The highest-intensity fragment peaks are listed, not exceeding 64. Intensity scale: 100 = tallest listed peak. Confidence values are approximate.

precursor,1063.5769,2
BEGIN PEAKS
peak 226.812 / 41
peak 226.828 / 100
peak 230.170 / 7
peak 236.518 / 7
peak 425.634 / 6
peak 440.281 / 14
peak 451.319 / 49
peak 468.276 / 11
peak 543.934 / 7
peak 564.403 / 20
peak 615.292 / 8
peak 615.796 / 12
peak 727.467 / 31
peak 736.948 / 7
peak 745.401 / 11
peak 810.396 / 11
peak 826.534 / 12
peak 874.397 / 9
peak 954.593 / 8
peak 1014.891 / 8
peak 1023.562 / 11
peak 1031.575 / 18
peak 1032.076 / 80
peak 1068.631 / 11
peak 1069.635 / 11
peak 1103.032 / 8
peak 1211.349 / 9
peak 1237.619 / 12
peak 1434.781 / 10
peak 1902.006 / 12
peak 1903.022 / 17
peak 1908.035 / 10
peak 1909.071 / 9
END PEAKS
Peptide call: [+304.2071]-YGM[+15.9949]SDLANGAVYIK[+304.2071]
Estimated probability: 99%
Theoretical neutral mass: 2125.1375 Da
Mass error: +0.8 ppm
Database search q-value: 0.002
From protein: ABC-type Dipeptide transport protein, periplasmic (dppA, Q6MQU9)
Residues: 322-335
Taxon: Bdellovibrio bacteriovorus
Precursor neutral mass: 2125.139 Da
Explained peaks:
451.319	y1
564.403	y2
727.467	y3
826.534	y4
954.593	y6
1068.631	y7
468.276	b1
874.397	b5
810.396	b5-CH4SO
440.281	a1
1031.575	precursor-CH4SO++
1069.635	y7 isotope

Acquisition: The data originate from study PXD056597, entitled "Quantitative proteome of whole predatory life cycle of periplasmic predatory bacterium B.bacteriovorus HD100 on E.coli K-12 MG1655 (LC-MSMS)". Species of origin: Bdellovibrio bacteriovorus HD100. The sample: strain: HD100 and K-12 MG1655; material: cell pellet; genotype: wild type; medium: Ca/HEPES buffer. Proteolytic enzyme: trypsin. Data acquired on Orbitrap Fusion Lumos.